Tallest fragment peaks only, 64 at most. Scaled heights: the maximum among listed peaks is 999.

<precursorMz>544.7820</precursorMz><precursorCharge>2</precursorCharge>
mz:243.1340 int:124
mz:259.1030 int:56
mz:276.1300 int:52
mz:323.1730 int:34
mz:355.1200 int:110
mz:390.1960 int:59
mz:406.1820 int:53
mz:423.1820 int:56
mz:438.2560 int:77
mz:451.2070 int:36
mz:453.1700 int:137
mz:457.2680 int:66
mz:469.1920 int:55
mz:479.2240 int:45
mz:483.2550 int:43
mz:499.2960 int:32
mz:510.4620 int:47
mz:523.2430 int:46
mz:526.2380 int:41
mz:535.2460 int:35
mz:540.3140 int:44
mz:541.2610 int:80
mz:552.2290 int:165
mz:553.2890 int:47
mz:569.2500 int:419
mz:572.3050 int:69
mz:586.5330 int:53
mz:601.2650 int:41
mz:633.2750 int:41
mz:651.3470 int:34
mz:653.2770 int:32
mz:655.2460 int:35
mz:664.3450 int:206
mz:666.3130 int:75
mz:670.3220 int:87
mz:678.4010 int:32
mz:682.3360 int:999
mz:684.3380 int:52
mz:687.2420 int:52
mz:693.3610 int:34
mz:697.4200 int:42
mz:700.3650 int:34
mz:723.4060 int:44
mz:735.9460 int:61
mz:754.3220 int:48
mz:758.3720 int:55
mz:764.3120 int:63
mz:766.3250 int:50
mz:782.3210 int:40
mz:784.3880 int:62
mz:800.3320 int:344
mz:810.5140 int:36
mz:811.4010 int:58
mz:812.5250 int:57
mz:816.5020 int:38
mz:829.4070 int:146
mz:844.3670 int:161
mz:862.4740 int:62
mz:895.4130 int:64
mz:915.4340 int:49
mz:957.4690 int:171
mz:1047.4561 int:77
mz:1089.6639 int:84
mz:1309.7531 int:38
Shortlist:
1) QEDPVLFQL	99%
Chemical formula: C50H77N11O16; Theoretical neutral mass: 1087.5550 Da; Share of listed intensity explained: 48%; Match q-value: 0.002; Protein: General transcription factor IIH subunit 1 (GTF2H1, P32780); Organism: Homo sapiens; Observed mass: 1087.549 Da
Fragment matches: 569.2500 b5; 682.3360 b6; 829.4070 b7; 957.4690 b8; 243.1340 y2-NH3; 390.1960 y3-NH3; 355.1200 b3-H2O; 453.1700 b4-NH3; 552.2290 b5-NH3; 664.3450 b6-H2O; 811.4010 b7-H2O; 541.2610 a5; 276.1300 internal-FQ

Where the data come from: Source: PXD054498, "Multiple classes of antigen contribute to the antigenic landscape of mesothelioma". This one is from Homo sapiens. Experimental condition: material: pleural effusion cells; clinical group: epithelioid malignant pleural mesothelioma; extract: HLA class I peptides (W6/32 immunoprecipitation). These are peptides measured without any protease digest. The data come from Bruker Daltonics timsTOF series.